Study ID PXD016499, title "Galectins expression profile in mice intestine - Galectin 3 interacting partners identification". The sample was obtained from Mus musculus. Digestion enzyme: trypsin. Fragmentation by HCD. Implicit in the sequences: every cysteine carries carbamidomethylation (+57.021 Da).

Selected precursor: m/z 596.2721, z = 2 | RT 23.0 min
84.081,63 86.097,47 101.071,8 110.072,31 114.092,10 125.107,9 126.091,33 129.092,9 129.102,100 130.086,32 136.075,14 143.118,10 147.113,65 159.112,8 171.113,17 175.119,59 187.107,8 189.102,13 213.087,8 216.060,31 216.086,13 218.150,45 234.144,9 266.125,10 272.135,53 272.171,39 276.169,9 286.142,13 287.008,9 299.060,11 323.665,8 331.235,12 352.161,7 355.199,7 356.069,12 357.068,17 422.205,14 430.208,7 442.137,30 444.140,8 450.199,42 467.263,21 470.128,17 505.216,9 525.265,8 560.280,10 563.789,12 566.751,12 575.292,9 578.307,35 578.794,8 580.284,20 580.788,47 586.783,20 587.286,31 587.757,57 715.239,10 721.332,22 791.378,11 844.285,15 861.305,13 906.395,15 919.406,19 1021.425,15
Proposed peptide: (ac)-KDDTDDEIAK
Posterior probability: 90%
Other possibilities: n/a
Mods: acetylation on the N-terminus
Molecular formula: C48H78N12O23
Calculated mass: 1190.5303 Da
Cleavages seen: 7 of 9
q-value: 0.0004
Source protein: Calnexin (Canx, P35564)
Residues: 91-100
Residues the ladder does not order: T4-D5, D6-E7
Peak identities:
147.113  y(1)
218.150  y(2)
331.235  y(3)
575.292  y(5)
791.378  y(7)
906.395  y(8)
1021.425  y(9)
171.113  b(1)
286.142  b(2)
861.305  b(7)
129.102  y(1)-H2O
130.086  y(1)-NH3
715.239  b(6)-NH3
844.285  b(7)-NH3
143.118  a(1)
587.757  precursor-NH3^2+
84.081  immonium K-NH3
86.097  immonium L/I